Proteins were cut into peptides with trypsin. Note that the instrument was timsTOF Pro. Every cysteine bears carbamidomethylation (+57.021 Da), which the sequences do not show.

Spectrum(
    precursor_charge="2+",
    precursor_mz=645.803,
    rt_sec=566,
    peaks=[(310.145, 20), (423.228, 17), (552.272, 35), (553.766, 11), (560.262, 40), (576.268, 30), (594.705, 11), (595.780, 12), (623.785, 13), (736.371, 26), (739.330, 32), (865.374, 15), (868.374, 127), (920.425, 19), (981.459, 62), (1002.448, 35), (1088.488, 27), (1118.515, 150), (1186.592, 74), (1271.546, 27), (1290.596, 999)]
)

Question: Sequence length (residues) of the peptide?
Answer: It contains 11 residues.

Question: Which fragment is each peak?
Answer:
310.145  b3
423.228  b4
552.272  b5
576.268  y5
739.330  y6
868.374  y7
981.459  y8
1002.448  b9
1118.515  y9
1290.596  precursor

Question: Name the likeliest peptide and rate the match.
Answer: TAHIEYATDNR [99%]

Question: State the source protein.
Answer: Elongation factor Tu (PDIGIT_LOCUS14500, A0A9W4UT17), residues 101 to 111.

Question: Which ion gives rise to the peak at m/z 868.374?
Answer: m/z 868.374 is y7: the last 7 residues (EYATDNR), charge 1+.

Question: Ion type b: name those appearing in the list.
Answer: b3, b4, b5 and b9.